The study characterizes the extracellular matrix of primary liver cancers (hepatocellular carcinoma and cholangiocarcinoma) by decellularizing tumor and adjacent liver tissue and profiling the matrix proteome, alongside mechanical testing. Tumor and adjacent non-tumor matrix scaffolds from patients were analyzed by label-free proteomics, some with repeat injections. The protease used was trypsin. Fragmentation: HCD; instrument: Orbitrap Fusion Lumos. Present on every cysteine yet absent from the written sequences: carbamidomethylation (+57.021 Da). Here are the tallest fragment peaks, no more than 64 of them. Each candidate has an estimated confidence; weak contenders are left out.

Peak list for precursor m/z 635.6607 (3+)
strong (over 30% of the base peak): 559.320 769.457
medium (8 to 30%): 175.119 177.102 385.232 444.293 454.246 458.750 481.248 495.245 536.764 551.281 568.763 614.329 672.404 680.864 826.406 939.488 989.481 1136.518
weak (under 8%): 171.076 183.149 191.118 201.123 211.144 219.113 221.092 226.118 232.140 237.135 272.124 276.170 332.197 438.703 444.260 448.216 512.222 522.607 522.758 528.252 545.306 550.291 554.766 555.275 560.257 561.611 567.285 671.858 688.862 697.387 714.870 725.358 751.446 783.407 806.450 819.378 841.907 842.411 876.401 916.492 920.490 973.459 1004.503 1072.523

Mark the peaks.
175.12  y1 +R
444.29  y4 +GVL
559.32  y5 +N[Deamidated]
672.40  y6 +L
769.46  y7 +P
385.23  y7^2
916.49  y8 +M[Oxidation]
458.75  y8^2
276.17  b2 +FK
819.38  b6
876.40  b7 +G
438.70  b7^2
989.48  b8 +L
495.25  b8^2
1136.52  b9 +M[Oxidation]
568.76  b9^2
1072.52  b9-CH4SO
614.33  precursor-CH4SO^3
183.15  internal PL-CO
211.14  internal PL
221.09  internal YG
272.12  internal N[Deamidated]GV
448.22  internal NYGL

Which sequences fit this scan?
* FKHENYGLM[Oxidation]PLN[Deamidated]GVLR, probability 0.99

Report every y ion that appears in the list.
y1, y4, y5, y6, y7 and y8.

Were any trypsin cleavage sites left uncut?
1, located after K2.

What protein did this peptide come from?
Flavin-containing monooxygenase 3 (FMO3, P31513), residues 264 to 279.